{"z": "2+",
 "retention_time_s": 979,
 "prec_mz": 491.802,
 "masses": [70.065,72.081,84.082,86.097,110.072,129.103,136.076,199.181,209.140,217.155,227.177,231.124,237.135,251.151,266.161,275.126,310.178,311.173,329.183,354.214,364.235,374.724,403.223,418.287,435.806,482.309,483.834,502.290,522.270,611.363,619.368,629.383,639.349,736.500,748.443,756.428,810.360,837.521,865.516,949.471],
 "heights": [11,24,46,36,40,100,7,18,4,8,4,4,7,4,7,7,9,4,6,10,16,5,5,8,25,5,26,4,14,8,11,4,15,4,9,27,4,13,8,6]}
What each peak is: 217.16 [y(2) +VV]; 354.21 [y(3) +H]; 482.31 [y(4) +K]; 619.37 [y(5) +H]; 756.43 [y(6) +H]; 227.18 [b(2) +IL]; 364.24 [b(3) +H]; 251.15 [b(4)(2+) +H]; 629.38 [b(5) +K]; 865.52 [b(7) +HV]; 748.44 [b(6)-H2O]; 374.72 [b(6)-H2O(2+)]; 199.18 [a(2)]; 837.52 [a(7)]; 403.22 [internal HHK]; 502.29 [internal HKHV]; 72.08 [imm V]; 84.08 [imm K-NH3]; 86.10 [imm L/I]; 110.07 [imm H]
Leading candidate: ILHHKHVV
Estimated probability: 0.99
Theoretical neutral mass: 981.5872 Da
Intensity explained: 52%
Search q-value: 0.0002
Protein match: Serine/threonine-protein kinase PLK2 (PLK2, Q9NYY3)
Species: Homo sapiens

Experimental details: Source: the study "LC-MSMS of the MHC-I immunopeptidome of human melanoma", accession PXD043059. The origin of the sample is Homo sapiens. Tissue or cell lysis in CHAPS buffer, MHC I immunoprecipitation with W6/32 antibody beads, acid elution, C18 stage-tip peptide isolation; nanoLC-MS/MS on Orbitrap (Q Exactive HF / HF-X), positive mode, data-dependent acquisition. Sample conditions: extract: MHC class I immunoprecipitated peptides. Digestion protocol: none (no protease).